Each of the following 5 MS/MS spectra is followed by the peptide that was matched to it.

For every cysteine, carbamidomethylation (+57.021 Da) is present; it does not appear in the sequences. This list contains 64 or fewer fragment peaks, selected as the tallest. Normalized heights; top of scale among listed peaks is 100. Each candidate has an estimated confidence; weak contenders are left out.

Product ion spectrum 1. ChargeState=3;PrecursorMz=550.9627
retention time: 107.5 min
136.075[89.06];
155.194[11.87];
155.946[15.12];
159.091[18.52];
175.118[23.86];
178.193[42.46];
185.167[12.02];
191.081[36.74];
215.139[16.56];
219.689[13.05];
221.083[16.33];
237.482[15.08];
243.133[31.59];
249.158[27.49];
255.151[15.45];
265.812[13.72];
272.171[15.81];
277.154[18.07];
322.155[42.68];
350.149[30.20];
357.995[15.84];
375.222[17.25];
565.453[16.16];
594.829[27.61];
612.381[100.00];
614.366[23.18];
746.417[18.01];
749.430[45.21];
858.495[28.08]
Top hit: YWLYYLHPVLQR
Posterior probability: 90%
Protein match: Beta-1,4-galactosyltransferase 1 (B4GALT1, P15291)
Explained peaks: 175.12 is y1, 612.38 is y5, 749.43 is y6, 375.22 is y6++, 594.83 is y9++, 350.15 is b2, 322.16 is a2, 249.16 is int LY-CO, 277.15 is int LY, 136.08 is Imm-Y, 159.09 is Imm-W

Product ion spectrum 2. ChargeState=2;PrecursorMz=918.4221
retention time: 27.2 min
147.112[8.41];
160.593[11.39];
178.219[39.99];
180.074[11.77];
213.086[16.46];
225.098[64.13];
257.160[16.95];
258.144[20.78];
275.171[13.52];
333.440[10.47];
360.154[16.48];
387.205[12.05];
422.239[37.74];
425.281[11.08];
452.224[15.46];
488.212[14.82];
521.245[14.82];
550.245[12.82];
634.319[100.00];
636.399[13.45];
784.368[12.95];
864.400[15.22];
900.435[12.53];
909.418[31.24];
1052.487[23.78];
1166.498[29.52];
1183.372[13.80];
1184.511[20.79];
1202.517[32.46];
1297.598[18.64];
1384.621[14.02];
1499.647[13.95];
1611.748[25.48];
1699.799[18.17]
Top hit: HSLNSSSASTTEPDFQK
Posterior probability: 99%
Protein match: Leucine-rich PPR motif-containing protein, mitochondrial (LRPPRC, P42704)
Explained peaks: 147.11 is y1, 275.17 is y2, 422.24 is y3, 634.32 is y5, 864.40 is y7, 1052.49 is y9, 1297.60 is y12, 1384.62 is y13, 1611.75 is y15, 225.10 is b2, 452.22 is b4, 1202.52 is b12, 257.16 is y2-H2O, 258.14 is y2-NH3, 521.25 is b5-H2O, 1184.51 is b12-H2O, 909.42 is parent-H2O++, 213.09 is int PD, 360.15 is int PDF, 488.21 is int PDFQ

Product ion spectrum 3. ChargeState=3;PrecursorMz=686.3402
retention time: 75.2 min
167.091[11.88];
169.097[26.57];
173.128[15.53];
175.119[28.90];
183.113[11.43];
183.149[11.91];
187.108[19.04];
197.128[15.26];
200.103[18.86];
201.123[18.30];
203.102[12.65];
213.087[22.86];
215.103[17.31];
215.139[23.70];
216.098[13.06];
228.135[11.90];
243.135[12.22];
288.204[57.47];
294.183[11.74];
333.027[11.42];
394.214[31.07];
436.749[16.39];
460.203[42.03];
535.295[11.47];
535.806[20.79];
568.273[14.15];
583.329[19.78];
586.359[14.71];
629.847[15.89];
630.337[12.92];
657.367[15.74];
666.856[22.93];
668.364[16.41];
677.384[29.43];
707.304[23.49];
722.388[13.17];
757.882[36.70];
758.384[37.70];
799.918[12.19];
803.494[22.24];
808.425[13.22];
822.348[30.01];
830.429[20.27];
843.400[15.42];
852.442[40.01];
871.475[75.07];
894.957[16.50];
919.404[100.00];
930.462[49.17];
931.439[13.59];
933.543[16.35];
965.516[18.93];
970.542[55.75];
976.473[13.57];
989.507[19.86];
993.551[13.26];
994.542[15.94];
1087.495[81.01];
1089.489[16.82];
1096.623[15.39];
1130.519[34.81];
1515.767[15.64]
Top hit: KGFIGPGVDVPAPDMNTGER
Posterior probability: 90%
Protein match: Glutamate dehydrogenase 2, mitochondrial (GLUD2, P49448)
Explained peaks: 175.12 is y1, 707.30 is y6, 822.35 is y7, 919.40 is y8, 460.20 is y8++, 1087.50 is y10, 657.37 is b7, 871.48 is b9, 970.54 is b10, 169.10 is b2-NH3, 583.33 is b6-NH3, 666.86 is b14-H2O++

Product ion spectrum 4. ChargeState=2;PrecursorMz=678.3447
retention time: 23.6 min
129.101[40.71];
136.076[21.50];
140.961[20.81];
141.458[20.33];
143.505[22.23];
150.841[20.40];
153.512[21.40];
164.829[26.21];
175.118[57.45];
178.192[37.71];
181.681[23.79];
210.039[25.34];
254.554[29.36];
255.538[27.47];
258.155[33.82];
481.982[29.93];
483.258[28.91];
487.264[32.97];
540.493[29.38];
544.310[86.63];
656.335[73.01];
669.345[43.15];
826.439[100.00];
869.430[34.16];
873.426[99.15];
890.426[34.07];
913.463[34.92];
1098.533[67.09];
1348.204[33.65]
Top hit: TRGPAPSAMPQSR
Posterior probability: 90%
Protein match: Spectrin beta chain, non-erythrocytic 2 (SPTBN2, O15020)
Explained peaks: 175.12 is y1, 487.26 is y4, 873.43 is y8, 1098.53 is y11, 258.16 is b2, 869.43 is b9, 669.35 is parent-H2O++

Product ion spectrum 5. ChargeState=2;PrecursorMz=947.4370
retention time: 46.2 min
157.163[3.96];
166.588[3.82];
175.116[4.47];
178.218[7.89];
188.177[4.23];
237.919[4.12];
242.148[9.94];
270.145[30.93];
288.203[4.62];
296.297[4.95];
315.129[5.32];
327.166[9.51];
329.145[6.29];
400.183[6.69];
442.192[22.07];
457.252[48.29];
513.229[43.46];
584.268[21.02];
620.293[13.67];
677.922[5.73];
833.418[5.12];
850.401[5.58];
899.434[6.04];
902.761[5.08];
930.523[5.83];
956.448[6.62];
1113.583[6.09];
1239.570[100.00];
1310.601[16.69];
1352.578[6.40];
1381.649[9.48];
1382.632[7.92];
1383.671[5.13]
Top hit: [+42.0106]-AGVGDAAAPGEGGGGGVDGPQR
Posterior probability: 90%
Protein match: Transmembrane anterior posterior transformation protein 1 homolog (TAPT1, Q6NXT6)
Explained peaks: 175.12 is y1, 457.25 is y4, 899.43 is y10, 956.45 is y11, 1239.57 is y14, 620.29 is y14++, 1310.60 is y15, 1381.65 is y16, 270.15 is b3, 327.17 is b4, 442.19 is b5, 513.23 is b6, 584.27 is b7, 242.15 is a3, 315.13 is int GDAA, 329.15 is int GVGD

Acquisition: The sample material stems from Homo sapiens. The proteins had been digested by trypsin. Acquisition was done on Orbitrap Fusion Lumos.